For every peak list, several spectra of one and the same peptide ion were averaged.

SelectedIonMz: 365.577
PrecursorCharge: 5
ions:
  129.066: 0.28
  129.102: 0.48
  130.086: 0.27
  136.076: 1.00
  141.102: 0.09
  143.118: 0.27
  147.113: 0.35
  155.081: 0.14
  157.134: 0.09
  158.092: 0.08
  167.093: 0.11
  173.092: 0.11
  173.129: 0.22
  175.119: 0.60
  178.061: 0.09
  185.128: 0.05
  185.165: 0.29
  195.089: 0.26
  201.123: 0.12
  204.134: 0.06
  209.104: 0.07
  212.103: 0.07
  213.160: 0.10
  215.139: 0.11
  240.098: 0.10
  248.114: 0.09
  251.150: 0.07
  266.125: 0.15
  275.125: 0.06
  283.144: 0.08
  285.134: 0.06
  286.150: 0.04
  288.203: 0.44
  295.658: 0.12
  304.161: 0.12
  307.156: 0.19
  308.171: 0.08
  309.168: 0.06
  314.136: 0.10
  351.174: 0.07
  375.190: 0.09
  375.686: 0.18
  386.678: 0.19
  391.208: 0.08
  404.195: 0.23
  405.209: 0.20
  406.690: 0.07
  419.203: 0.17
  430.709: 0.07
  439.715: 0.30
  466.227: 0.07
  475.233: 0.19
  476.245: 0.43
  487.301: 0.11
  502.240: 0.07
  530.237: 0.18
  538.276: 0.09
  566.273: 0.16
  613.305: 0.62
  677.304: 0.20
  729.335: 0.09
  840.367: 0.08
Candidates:
1) EQGLHFYAAGHHATER, 0.99
Modified residues: none
Molecular formula: C80H114N26O24
Calculated monoisotopic mass: 1822.8499 Da
Explained intensity: 53%
Bond coverage: 10 of 15
Protein: GTP cyclohydrolase 1 type 2 homolog (ybgI, P0AFP6)
Protein positions: 205-220
Protein's organism: Escherichia coli
Peak labels: [(129.066, "internal AG"), (136.076, "Imm-Y"), (155.081, "internal AT-H2O"), (158.092, "y1-NH3"), (167.093, "internal GH-CO"), (173.092, "internal AT"), (175.119, "y1"), (195.089, "internal GH"), (209.104, "internal HA"), (240.098, "b2-H2O"), (251.150, "internal LH"), (266.125, "internal AGH"), (275.125, "internal HH"), (285.134, "internal HF"), (286.150, "y2-H2O"), (304.161, "y2"), (307.156, "y5++"), (308.171, "internal GLH"), (375.686, "y6++"), (404.195, "y7++"), (405.209, "y3"), (430.709, "y8-H2O++"), (439.715, "y8++"), (466.227, "y12+++"), (475.233, "y9++"), (476.245, "y4"), (613.305, "y5")]

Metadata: Species: Escherichia coli. Fragmentation used: HCD.